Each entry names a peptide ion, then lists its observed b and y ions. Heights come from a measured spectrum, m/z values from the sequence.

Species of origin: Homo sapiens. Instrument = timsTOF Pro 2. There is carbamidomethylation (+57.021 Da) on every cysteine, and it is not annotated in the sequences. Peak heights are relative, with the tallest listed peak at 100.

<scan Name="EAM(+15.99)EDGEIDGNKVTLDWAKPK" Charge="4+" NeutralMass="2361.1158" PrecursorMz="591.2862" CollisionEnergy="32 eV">
<x>222.1525 244.1656 348.1224 372.2605 372.7056 429.2476 443.2976 477.1650 479.7715 529.3057 592.1919 593.3531 629.3770 649.2134 650.3746 678.8853 736.3988 744.4039 778.2560 792.9409 857.4622 857.4880 867.3804 885.9729 891.3400 943.4863 958.5356 960.4200 1006.3670 1008.0076 1057.6040 1185.6990</x>
<rel>8 31 17 51 18 22 65 16 15 6 12 17 75 6 13 17 75 100 25 21 13 16 10 26 14 13 44 6 5 10 23 14</rel>
<label>"y4²⁺" "y2" "b3" "y3" "y6²⁺" "y7²⁺" "y4" "b4" "y8²⁺" "y9²⁺" "b5" "y10²⁺" "y5" "b6" "y11²⁺" "y12²⁺" "y13²⁺" "y6" "b7" "y14²⁺" "y15²⁺" "y7" "b16²⁺" "y16²⁺" "b8" "y17²⁺" "y8" "b17²⁺" "b9" "y18²⁺" "y9" "y10"</label>
</scan>

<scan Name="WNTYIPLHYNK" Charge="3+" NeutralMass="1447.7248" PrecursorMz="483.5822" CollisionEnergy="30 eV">
<x>261.1557 301.1295 386.2110 424.2191 442.7531 561.2780 565.2405 674.3621 771.4148 884.4988 1047.5621</x>
<rel>75 51 85 72 100 35 5 53 74 56 68</rel>
<label>"y2" "b2" "y6²⁺" "y3" "y7²⁺" "y4" "b4" "y5" "y6" "y7" "y8"</label>
</scan>

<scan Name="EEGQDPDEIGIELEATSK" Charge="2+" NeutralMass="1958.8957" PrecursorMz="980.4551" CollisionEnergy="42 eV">
<x>259.0925 535.2722 559.1995 777.3989 947.5044 1013.4058 1060.5885 1183.5114 1312.5540 1516.7377</x>
<rel>77 26 72 100 78 72 58 25 50 52</rel>
<label>"b2" "y5" "b5" "y7" "y9" "b9" "y10" "b11" "b12" "y14"</label>
</scan>

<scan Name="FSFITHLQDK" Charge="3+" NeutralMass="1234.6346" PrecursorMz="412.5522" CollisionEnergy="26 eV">
<x>371.1981 501.2744 503.2824 544.7904 596.3079 640.3413 741.3890 854.4730 1001.5414</x>
<rel>87 59 79 100 7 54 85 50 47</rel>
<label>"y6²⁺" "y8²⁺" "y4" "y9²⁺" "b5" "y5" "y6" "y7" "y8"</label>
</scan>

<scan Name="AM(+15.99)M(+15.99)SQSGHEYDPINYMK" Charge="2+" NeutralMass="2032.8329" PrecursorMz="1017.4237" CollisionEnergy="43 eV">
<x>441.2166 555.2595 581.2058 668.3436 765.3964 880.4233 1154.4241 1172.5293 1269.4510 1309.5881 1453.6416 1593.6309</x>
<rel>63 91 56 59 43 71 100 60 79 64 51 93</rel>
<label>"y3" "y4" "b5" "y5" "y6" "y7" "b10" "y9" "b11" "y10" "y12" "b14"</label>
</scan>

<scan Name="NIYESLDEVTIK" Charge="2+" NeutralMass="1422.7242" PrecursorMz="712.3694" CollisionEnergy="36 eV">
<x>260.1969 361.2445 391.1976 520.2402 589.3555 704.3825 817.4666 904.4986 964.4258 1033.5411 1196.6045</x>
<rel>100 55 64 54 62 48 38 57 68 40 43</rel>
<label>"y2" "y3" "b3" "b4" "y5" "y6" "y7" "y8" "b8" "y9" "y10"</label>
</scan>

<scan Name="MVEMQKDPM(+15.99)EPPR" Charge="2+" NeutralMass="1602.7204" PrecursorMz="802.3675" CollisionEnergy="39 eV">
<x>360.1588 369.2245 491.1992 498.2671 619.2578 742.3552 747.3528 857.3822 862.3798 985.4772 1113.5358 1235.5105</x>
<rel>100 61 77 62 24 68 65 56 62 30 67 28</rel>
<label>"b3" "y3" "b4" "y4" "b5" "y6" "b6" "y7" "b7" "y8" "y9" "b10"</label>
</scan>

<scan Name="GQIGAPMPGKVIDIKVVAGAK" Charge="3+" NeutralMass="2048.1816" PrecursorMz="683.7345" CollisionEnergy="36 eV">
<x>218.1499 299.1714 346.2085 356.1928 427.2299 445.2769 524.2827 544.3453 556.8555 649.4138 672.4403 697.9401 763.4604 785.5244 811.9868 847.5053 876.0161 900.5513 932.5580 1013.6354 1112.7037</x>
<rel>34 21 25 5 37 30 28 28 33 44 29 76 43 58 100 71 25 19 33 17 35</rel>
<label>"y2" "b3" "y4" "b4" "b5" "y5" "b6" "y6" "y11²⁺" "y13²⁺" "y7" "y14²⁺" "y15²⁺" "y8" "y16²⁺" "y17²⁺" "y18²⁺" "y9" "y19²⁺" "y10" "y11"</label>
</scan>

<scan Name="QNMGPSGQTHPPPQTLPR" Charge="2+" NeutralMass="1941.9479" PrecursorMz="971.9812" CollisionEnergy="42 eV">
<x>272.1717 486.3035 614.3621 711.4148 808.4676 905.5203 1143.6270</x>
<rel>100 74 78 57 74 98 70</rel>
<label>"y2" "y4" "y5" "y6" "y7" "y8" "y10"</label>
</scan>

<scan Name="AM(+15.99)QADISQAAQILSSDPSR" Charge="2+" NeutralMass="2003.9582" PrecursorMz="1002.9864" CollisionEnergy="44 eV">
<x>359.2037 474.2307 533.2025 561.2627 646.2865 648.2947 761.3788 861.3771 874.4629 1002.5214 1244.5940</x>
<rel>88 64 76 100 88 50 80 57 68 46 61</rel>
<label>"y3" "y4" "b5" "y5" "b6" "y6" "y7" "b8" "y8" "y9" "b12"</label>
</scan>

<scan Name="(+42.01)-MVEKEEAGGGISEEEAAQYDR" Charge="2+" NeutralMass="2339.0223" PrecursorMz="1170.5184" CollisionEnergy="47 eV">
<x>402.1693 453.2092 659.3069 723.3420 859.3866 1030.4509 1367.6074</x>
<rel>87 67 78 76 100 82 64</rel>
<label>"b3" "y3" "b5" "y6" "b7" "b10" "y12"</label>
</scan>

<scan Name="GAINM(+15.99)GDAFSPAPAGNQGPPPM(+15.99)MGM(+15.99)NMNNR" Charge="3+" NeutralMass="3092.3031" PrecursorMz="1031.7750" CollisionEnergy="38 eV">
<x>403.2048 503.2282 560.2497 614.2405 648.2882 675.2767 711.2933 739.8040 852.3451 860.8547 893.3822 924.8840 973.4104 980.4142 983.3856 1057.4553 1100.9714 1148.5040 1296.0483 1324.5265 1421.5792</x>
<rel>47 37 34 65 27 29 74 30 27 49 27 29 51 100 30 47 3 32 21 36 4</rel>
<label>"y3" "b5" "b6" "y10²⁺" "y5" "b7" "y12²⁺" "y13²⁺" "y7" "y15²⁺" "b9" "y17²⁺" "y18²⁺" "b10" "y8" "y20²⁺" "y21²⁺" "b12" "y25²⁺" "y11" "y12"</label>
</scan>

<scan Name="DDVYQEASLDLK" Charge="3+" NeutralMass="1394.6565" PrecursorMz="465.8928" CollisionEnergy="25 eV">
<x>260.1969 488.3079 621.2515 646.3770</x>
<rel>100 74 41 91</rel>
<label>"y2" "y4" "b5" "y6"</label>
</scan>

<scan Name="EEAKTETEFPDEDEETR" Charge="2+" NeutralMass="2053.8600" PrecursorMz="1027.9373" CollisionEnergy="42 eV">
<x>458.2245 534.2518 559.2722 688.3148 778.3214 990.4011 1065.4735 1137.4695 1266.5121</x>
<rel>54 75 47 72 52 100 63 73 80</rel>
<label>"b4" "y4" "b5" "b6" "y6" "y8" "b9" "y9" "y10"</label>
</scan>